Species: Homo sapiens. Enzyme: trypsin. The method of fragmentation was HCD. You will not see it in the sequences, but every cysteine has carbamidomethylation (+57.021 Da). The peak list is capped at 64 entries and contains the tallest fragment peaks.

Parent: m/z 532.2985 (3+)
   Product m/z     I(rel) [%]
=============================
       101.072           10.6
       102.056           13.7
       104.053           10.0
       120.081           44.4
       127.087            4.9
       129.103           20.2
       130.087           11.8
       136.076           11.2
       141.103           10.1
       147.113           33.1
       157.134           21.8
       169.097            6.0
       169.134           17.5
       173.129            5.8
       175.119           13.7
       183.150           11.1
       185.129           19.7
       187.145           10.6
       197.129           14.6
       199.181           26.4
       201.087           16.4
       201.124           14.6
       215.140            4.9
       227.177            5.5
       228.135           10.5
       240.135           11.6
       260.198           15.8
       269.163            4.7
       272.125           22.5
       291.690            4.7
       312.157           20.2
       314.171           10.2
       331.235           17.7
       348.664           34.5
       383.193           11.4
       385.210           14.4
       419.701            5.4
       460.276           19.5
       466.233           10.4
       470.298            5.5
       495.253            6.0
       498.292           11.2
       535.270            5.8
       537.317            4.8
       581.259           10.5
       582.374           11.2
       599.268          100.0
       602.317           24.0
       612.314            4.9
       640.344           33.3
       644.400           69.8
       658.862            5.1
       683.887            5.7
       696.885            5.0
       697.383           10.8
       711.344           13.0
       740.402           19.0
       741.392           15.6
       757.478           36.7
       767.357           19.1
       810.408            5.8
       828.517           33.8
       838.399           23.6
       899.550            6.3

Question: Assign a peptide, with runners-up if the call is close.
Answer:
* PVDATDPAALIAEALK - 99%

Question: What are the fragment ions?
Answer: {"102.056": "immonium E", "129.103": "y1-H2O", "130.087": "y1-NH3", "141.103": "internal PA-CO", "147.113": "y1", "157.134": "internal AL-CO", "169.097": "internal PA", "169.134": "a2", "185.129": "internal AL", "197.129": "b2", "199.181": "internal LI-CO", "201.087": "internal AE", "227.177": "internal LI", "240.135": "internal PAA", "260.198": "y2", "272.125": "internal AEA", "312.157": "b3", "314.171": "internal IAE", "331.235": "y3", "383.193": "b4", "385.210": "internal IAEA", "460.276": "y4", "466.233": "b5-H2O", "581.259": "b6-H2O", "599.268": "b6", "644.400": "y6", "740.402": "y15-H2O²⁺", "757.478": "y7", "767.357": "b8", "828.517": "y8", "838.399": "b9", "899.550": "y9"}

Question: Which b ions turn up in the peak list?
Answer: b2, b3, b4, b6, b8 and b9.

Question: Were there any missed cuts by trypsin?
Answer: There are none.